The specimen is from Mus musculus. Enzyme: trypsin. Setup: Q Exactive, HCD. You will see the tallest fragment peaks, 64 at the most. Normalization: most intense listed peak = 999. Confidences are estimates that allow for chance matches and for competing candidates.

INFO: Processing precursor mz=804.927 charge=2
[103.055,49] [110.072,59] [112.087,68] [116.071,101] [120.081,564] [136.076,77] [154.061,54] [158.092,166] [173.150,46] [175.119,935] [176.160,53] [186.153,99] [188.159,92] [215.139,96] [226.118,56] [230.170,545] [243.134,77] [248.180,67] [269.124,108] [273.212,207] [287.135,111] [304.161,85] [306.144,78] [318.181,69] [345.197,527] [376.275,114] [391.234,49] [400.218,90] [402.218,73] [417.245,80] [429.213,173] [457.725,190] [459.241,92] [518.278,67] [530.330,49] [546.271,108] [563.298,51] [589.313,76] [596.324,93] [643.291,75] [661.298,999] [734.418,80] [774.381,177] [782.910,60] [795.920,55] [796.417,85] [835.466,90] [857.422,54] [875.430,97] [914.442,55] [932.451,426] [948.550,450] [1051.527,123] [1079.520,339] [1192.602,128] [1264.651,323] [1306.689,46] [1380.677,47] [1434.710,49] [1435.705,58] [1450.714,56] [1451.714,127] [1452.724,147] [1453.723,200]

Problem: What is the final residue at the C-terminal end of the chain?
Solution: R = arginine.

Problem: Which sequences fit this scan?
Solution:
1) (tmt)-DGGSDITGFIIER (99%)

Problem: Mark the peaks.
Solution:
175.12: y1
304.16: y2
417.25: y3
530.33: y4
734.42: y6
835.47: y7
948.55: y8
1264.65: y12
345.20: b1
402.22: b2
459.24: b3
546.27: b4
661.30: b5
774.38: b6
875.43: b7
932.45: b8
1079.52: b9
1192.60: b10
158.09: y1-NH3
287.14: y2-NH3
400.22: y3-NH3
643.29: b5-H2O
857.42: b7-H2O
914.44: b8-H2O
518.28: a4
1051.53: a9
795.92: p-H2O 2+
796.42: p-NH3 2+
215.14: IT internal
243.13: IE internal
306.14: TGF internal
318.18: GFI internal
112.09: R-NH3 immonium
120.08: F immonium
230.17: whole tag

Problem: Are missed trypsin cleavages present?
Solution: Count: 0.